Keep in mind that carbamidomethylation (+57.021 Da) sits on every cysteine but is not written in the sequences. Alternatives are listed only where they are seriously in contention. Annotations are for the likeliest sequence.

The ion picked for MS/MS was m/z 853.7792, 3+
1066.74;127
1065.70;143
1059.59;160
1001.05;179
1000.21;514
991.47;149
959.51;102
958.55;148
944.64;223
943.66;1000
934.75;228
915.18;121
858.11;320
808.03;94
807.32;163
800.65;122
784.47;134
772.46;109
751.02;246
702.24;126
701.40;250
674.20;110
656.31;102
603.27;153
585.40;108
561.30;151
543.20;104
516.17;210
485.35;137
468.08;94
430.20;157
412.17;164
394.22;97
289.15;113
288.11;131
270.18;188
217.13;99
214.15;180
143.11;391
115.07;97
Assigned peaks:
- y2, 289.15
- y4, 516.17
- y6, 701.40
- y7, 772.46
- y9, 958.55
- y13+++, 468.08
- y16++, 858.11
- y17++, 915.18
- y18++, 943.66
- y19++, 1000.21
- y20++, 1065.70
- b2, 143.11
- b3, 214.15
- b5, 430.20
- b6, 561.30
- b7, 674.20
- b5-H2O, 412.17
- b6-H2O, 543.20
- b7-H2O, 656.31
- a2, 115.07
- b15++ or y14++, 751.02
- y10 or b11, 1059.59
- y6 M+1, 702.24
- y9 M+1, 959.51
Sequences that fit:
1. AAATDMLGNTLVTIQTGEAGKQVNR 0.99
Molecular formula: C106H183N33O38S | Mass error: +1.4 ppm | Intensity explained: 69% | Bonds covered: 13 of 24 | Protein match: Succinate--CoA ligase [ADP-forming] subunit beta (sucC, A0A7Y7URV4) | Location: 81-105 | Observed mass: 2558.316 Da | Residues whose order the peaks leave open: T4-D5, T10-V12, T13-T16, G17-E18, G20-K21, Q22-V23, N24-R25

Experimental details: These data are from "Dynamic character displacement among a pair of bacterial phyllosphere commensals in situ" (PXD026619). Species in the dataset: Rhizobium sp. Leaf68 and Sphingomonas sp. Leaf257. Protease: trypsin. Instrument = Orbitrap Fusion; fragmentation = HCD. Fragment masses are of low resolution, good to about 0.5 m/z.